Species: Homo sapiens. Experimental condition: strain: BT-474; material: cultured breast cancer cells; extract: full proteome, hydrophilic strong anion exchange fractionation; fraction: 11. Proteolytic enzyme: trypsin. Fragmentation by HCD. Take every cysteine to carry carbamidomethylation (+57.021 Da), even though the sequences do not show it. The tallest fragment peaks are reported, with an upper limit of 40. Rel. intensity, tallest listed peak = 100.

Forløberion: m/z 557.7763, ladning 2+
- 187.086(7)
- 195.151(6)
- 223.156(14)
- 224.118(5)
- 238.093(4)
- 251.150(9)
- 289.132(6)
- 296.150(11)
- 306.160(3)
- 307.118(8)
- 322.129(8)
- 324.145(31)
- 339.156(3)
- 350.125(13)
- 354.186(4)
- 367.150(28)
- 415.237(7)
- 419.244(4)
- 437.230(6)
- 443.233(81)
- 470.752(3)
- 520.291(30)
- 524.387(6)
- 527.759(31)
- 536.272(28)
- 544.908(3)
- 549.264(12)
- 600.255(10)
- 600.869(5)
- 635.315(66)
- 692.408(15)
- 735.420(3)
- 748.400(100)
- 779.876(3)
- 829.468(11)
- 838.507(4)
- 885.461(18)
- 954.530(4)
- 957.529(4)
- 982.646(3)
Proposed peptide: (carb)-WHIDTIMR
Probability: 99%
PTMs: carbamylation on the N-terminus
Calculated monoisotopic mass: 1113.5389 Da
Matched intensity: 60%
Backbone bonds with an ion: 6 of 7
Protein match: AP-1 complex subunit gamma-1 (AP1G1, O43747)
Residues: 417-424
Taxon: Homo sapiens
Precursor neutral mass: 1113.538 Da
Ions assigned: 223.156 HI-CO internal; 251.150 HI internal; 289.132 y2-NH3; 306.160 y2; 339.156 a2; 367.150 b2; 419.244 y3; 443.233 y7++; 520.291 y4; 549.264 precursor-NH3++; 635.315 y5; 748.400 y6; 885.461 y7